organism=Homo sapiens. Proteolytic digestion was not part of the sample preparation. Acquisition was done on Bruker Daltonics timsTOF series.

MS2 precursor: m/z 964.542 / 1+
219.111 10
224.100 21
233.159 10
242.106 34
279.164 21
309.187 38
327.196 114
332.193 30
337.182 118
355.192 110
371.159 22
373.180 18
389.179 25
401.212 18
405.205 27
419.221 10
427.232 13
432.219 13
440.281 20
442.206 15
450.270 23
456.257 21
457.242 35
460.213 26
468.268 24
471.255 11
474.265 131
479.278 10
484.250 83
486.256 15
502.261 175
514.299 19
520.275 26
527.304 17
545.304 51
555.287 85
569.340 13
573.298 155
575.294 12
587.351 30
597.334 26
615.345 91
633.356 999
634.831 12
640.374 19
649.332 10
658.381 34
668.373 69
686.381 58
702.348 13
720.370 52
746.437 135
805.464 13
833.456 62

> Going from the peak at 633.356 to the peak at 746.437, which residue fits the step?
A difference of 113.081 is observed; it matches leucine or isoleucine (L/I), residue mass 113.084.

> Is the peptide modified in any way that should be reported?
Nope.

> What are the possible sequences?
FAIPGSIFL
ID confidence: 99%

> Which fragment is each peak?
b2 at 219.111 | y2 at 279.164 | b3 at 332.193 | internal IPGS at 355.192 | internal GSIF at 405.205 | y4 at 479.278 | internal PGSIF at 502.261 | a6 at 545.304 | b6-H2O at 555.287 | b6 at 573.298 | y6-H2O at 615.345 | y6 at 633.356 | a7 at 658.381 | b7-H2O at 668.373 | b7 at 686.381 | y7 at 746.437 | a8 at 805.464 | b8 at 833.456